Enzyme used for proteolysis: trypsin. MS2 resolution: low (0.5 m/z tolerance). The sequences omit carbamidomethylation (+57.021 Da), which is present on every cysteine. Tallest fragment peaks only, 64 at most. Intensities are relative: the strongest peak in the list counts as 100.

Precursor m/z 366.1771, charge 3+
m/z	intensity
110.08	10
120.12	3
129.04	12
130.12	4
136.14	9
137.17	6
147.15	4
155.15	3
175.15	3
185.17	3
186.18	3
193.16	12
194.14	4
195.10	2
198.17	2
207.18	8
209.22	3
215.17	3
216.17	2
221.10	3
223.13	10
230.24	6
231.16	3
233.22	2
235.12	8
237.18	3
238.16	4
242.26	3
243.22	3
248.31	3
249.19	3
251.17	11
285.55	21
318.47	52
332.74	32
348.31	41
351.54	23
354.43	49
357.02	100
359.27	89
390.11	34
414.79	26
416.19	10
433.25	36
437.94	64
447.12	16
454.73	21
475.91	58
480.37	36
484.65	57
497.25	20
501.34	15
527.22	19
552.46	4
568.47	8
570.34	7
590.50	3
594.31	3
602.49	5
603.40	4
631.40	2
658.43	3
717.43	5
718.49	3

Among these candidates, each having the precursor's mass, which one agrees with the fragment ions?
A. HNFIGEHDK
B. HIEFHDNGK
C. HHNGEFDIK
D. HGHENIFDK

Candidate B. b and y ion matches: 4 for A, 14 for B, 7 for C and 6 for D.

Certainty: secure, 99%
What each peak is: y1 147.15, y3 318.47, y4 433.25, y5 570.34, y5++ 285.55, y6 717.43, y6++ 359.27, y8++ 480.37, b2 251.17, b4 527.22, b5++ 332.74, b6++ 390.11, b7++ 447.12, b8++ 475.91, y1-H2O 129.04, y2-H2O 186.18, y4-NH3 416.19, y7-H2O++ 414.79, a2 223.13, Imm-H 110.08, Imm-F 120.12